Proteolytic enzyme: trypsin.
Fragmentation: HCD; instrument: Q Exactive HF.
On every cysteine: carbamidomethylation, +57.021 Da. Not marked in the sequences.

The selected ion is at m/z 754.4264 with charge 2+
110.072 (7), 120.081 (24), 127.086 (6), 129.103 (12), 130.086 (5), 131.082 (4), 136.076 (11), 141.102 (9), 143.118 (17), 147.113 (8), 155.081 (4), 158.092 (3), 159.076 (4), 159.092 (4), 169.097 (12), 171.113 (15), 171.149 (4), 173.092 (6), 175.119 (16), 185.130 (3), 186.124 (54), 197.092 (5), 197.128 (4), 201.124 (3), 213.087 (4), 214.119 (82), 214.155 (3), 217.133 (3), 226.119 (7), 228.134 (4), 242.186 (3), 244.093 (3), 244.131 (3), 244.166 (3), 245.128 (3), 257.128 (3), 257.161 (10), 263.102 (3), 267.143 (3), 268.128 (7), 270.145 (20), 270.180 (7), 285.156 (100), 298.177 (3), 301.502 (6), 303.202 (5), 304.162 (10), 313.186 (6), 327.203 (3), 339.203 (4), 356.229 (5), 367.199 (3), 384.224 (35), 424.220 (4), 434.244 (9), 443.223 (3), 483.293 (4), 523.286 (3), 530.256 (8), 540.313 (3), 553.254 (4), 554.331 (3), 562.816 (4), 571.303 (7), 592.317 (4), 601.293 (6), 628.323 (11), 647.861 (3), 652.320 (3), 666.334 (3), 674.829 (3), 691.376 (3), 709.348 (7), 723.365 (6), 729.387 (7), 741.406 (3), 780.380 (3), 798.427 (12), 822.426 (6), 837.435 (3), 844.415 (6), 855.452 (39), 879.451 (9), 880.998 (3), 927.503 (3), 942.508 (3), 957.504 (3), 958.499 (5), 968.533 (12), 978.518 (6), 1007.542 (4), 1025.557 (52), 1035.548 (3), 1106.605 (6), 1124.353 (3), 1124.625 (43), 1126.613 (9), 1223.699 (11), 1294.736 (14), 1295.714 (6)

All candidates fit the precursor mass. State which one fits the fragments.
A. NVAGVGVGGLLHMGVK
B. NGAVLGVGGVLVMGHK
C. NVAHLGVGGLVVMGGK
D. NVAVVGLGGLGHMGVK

Answer: D

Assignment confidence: very high
Assigned peaks: imm(H) 110.07, y1-H2O 129.10, y1-NH3 130.09, internal VA-CO 143.12, y1 147.11, internal VA 171.11, a2 186.12, b2-NH3 197.09, b2 214.12, internal GLG 228.13, a3 257.16, b3-H2O 267.14, b3-NH3 268.13, internal VAV 270.18, b3 285.16, y3 303.20, internal AVVG 327.20, a4 356.23, b4-NH3 367.20, b4 384.22, y4 434.24, b5 483.29, b6-NH3 523.29, b6 540.31, y12²⁺ 562.82, y5 571.30, y6 628.32, y7 741.41, y8 798.43, y9 855.45, y10 968.53, y11 1025.56, y12 1124.63, y13 1223.70, y14 1294.74